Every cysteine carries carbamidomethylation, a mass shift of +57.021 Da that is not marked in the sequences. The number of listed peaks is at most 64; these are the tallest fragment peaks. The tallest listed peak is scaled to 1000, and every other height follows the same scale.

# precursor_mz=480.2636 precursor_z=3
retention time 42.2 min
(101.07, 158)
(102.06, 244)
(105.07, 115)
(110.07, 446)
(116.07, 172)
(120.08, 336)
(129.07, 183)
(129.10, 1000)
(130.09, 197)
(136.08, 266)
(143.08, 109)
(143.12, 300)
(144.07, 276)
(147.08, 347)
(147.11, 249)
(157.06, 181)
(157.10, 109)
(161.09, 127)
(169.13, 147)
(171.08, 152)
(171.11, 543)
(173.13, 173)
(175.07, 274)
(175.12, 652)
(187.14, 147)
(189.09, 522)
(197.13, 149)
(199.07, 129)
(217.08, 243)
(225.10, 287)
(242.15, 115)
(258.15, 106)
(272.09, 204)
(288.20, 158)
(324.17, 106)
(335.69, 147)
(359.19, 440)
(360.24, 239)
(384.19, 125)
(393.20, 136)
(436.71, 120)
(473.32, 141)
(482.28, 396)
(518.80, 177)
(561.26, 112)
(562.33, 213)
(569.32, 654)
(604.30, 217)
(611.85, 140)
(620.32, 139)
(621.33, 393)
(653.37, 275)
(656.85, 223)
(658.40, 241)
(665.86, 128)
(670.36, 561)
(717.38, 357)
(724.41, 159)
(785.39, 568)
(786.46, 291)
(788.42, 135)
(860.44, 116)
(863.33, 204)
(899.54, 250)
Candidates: {"DTVSHIQGQIGKR": 0.99}
Modifications: none; Calculated monoisotopic mass: 1437.7688 Da; Precursor error: +0.1 ppm; Backbone bonds with an ion: 8 of 12; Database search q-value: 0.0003; Precursor neutral mass: 1437.769 Da
Peak annotations: 175.12 is y1, 360.24 is y3, 473.32 is y4, 658.40 is y6, 786.46 is y7, 899.54 is y8, 518.80 is y9^2+, 611.85 is y11^2+, 217.08 is b2, 653.37 is y12-H2O^2+, 199.07 is b2-H2O, 189.09 is a2, 324.17 is internal-VSH, 101.07 is imm. Q, 110.07 is imm. H

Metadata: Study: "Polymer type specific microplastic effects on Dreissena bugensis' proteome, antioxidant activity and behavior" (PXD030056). Derived from Dreissena rostriformis bugensis. Recorded for this sample: material: digestive gland. The protease used was trypsin. Data were collected on Q Exactive HF-X.